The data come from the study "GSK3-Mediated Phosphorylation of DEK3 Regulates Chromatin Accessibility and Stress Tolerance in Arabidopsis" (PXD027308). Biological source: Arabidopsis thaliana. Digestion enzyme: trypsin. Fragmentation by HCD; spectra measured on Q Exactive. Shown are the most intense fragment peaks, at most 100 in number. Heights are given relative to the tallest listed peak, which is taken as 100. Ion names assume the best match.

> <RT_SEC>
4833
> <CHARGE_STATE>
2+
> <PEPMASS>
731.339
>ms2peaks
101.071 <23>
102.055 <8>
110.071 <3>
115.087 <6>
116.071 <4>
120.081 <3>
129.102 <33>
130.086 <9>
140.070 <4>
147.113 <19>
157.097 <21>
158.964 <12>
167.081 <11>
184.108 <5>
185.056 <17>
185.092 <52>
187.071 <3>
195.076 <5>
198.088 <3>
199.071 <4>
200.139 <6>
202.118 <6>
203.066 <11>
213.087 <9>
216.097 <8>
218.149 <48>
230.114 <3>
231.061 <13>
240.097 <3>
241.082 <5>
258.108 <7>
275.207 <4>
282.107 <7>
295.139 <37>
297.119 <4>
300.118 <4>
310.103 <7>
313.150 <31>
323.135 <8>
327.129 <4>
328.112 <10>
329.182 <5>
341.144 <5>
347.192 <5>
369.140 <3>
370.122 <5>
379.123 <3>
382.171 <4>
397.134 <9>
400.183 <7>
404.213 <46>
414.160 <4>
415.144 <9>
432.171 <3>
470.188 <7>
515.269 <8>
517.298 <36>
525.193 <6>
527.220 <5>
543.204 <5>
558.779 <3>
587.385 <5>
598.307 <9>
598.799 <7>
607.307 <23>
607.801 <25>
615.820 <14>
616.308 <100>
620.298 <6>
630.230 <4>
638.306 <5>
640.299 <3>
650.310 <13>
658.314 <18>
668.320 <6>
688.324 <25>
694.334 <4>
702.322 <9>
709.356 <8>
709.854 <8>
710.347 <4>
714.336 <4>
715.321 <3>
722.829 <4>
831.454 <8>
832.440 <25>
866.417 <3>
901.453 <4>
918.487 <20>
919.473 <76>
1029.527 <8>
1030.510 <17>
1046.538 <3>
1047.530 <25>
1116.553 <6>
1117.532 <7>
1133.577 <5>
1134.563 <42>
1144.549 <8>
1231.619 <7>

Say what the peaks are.
m/z 101.071: Q immonium
m/z 102.055: E immonium
m/z 129.102: y1-H2O+
m/z 130.086: y1-NH3+
m/z 147.113: y1+
m/z 157.097: internal PS-CO
m/z 167.081: internal PS-H2O
m/z 185.092: internal PS
m/z 187.071: internal GE
m/z 198.088: internal SQ-H2O
m/z 200.139: y2-H2O+
m/z 203.066: a2+
m/z 213.087: internal DP
m/z 216.097: internal SQ
m/z 218.149: y2+
m/z 231.061: b2+
m/z 240.097: internal GEA-H2O
m/z 258.108: internal GEA
m/z 295.139: internal PSQ-H2O
m/z 300.118: a3+
m/z 310.103: b3-H2O+
m/z 313.150: internal PSQ
m/z 328.112: b3+
m/z 329.182: y3-H2O+
m/z 347.192: y3+
m/z 397.134: b4-H2O+
m/z 400.183: internal PSQS
m/z 404.213: y4+
m/z 415.144: b4+
m/z 432.171: internal QSTN(deam)
m/z 517.298: y5+
m/z 525.193: b5-H2O+
m/z 543.204: b5+
m/z 558.779: y11-H2O++
m/z 607.307: y12-H2O++
m/z 607.801: y12-NH3++
m/z 616.308: y12++
m/z 630.230: b6+
m/z 722.829: precursor-NH3++
m/z 832.440: y8+
m/z 901.453: y9-H2O+
m/z 919.473: y9+
m/z 1029.527: y10-H2O+
m/z 1030.510: y10-NH3+
m/z 1047.530: y10+
m/z 1116.553: y11-H2O+
m/z 1117.532: y11-NH3+
m/z 1134.563: y11+
m/z 1231.619: y12+

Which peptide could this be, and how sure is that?
1. DDPSQSTN(deam)VLGEAK: 95%

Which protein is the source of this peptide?
Immunoglobulin G-binding protein A (spa, P38507, Staphylococcus aureus), residues 131 to 144.

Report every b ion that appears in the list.
b2, b3, b4, b5 and b6.

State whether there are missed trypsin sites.
Zero missed sites.